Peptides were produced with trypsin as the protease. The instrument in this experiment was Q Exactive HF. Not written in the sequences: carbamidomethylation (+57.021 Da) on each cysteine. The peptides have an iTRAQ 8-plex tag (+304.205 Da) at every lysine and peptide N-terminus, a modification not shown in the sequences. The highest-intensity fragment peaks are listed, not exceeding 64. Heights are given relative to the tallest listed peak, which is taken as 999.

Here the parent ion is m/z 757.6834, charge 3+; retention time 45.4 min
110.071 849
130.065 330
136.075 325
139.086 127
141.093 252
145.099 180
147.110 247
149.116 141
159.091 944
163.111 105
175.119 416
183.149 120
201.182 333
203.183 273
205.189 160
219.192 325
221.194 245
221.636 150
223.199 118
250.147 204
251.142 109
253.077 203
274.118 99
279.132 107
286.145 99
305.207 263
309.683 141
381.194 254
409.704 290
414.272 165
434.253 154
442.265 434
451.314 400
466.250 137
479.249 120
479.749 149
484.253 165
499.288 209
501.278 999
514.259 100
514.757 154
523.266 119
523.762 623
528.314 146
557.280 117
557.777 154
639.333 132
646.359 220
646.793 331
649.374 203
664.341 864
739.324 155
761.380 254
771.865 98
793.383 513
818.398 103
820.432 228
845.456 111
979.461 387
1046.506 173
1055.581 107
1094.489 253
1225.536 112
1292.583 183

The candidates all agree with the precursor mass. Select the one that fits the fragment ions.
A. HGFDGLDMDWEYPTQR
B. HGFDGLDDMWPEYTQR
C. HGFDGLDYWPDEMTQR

A

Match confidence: very strong, 99%
Annotated peaks: 501.278 = y4+, 159.091 = imm. W, 664.341 = y5+, 110.071 = imm. H, 523.762 = b7++, 793.383 = y6+, 442.265 = b1+, 175.119 = y1+, 979.461 = y7+, 646.793 = b9++, 136.075 = imm. Y, 409.704 = b5++, 381.194 = b4++, 761.380 = b4+, 1094.489 = y8+, 646.359 = b3+, 499.288 = b2+, 250.147 = b2++, 1292.583 = b9+, 1046.506 = b7+, 484.253 = y4-NH3+, 414.272 = a1+, 514.757 = b7-H2O++, 221.636 = b1++, 466.250 = b6++, 1225.536 = y9+, 251.142 = y4++, 818.398 = b5+